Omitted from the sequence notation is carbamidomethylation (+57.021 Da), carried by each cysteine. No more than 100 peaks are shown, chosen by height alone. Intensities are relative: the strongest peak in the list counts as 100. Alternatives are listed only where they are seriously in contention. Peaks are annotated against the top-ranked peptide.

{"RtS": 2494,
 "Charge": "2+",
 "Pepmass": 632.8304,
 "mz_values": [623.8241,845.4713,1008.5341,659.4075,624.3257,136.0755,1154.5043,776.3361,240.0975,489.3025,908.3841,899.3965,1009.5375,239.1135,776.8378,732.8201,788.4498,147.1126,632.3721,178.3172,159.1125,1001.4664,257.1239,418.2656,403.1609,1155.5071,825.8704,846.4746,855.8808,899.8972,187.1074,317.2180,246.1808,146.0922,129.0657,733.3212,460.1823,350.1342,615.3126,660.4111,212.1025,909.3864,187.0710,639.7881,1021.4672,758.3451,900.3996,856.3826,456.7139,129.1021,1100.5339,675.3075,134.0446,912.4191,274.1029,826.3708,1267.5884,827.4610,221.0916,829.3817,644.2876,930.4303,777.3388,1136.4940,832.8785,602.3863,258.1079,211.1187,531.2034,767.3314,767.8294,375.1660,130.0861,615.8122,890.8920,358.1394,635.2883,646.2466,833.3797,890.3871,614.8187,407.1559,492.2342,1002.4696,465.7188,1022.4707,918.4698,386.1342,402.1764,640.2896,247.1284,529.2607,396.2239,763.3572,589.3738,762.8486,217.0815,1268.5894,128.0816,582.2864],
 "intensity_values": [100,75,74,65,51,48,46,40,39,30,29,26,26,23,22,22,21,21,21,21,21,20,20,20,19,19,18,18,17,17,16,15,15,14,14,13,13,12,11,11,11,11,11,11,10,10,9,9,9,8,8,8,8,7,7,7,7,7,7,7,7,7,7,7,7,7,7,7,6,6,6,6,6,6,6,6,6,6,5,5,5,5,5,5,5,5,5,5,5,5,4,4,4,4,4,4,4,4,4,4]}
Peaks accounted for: 147.1126 y1+, 246.1808 y2+, 317.2180 y3+, 418.2656 y4+, 489.3025 y5+, 602.3863 y6+, 659.4075 y7+, 788.4498 y8+, 845.4713 y9+, 1008.5341 y10+, 257.1239 b2+, 129.1021 y1-H2O+, 130.0861 y1-NH3+, 827.4610 y9-H2O+, 239.1135 b2-H2O+, 240.0975 b2-NH3+, 402.1764 b3-H2O+, 403.1609 b3-NH3+, 460.1823 b4-NH3+, 646.2466 b6-NH3+, 758.3451 b7-H2O+, 829.3817 b8-H2O+, 930.4303 b9-H2O+, 1001.4664 b10-H2O+, 1100.5339 b11-H2O+, 623.8241 prec-H2O++, 187.0710 internal GE, 221.0916 internal YG, 350.1342 internal YGE, 407.1559 internal YGEG, 136.0755 imm. Y, 624.3257 prec-H2O++ isotope, 660.4111 y7+ isotope, 846.4746 y9+ isotope, 1002.4696 b10-H2O+ isotope, 1009.5375 y10+ isotope
Interpretation: QQYGEGIATAVK
Probability correct: 99%
Elemental formula: C55H89N15O19
Theoretical neutral mass: 1263.6459 Da
Share of listed intensity explained: 55%
Backbone bonds with an ion: 10 of 11
Precursor neutral mass: 1263.646 Da

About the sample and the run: Sample conditions: organism: Homo sapiens; method: Orbitrap Fusion Lumos, trypsin digest, EThcD. Enzymatic digestion was performed using trypsin. Fragmentation | HCD.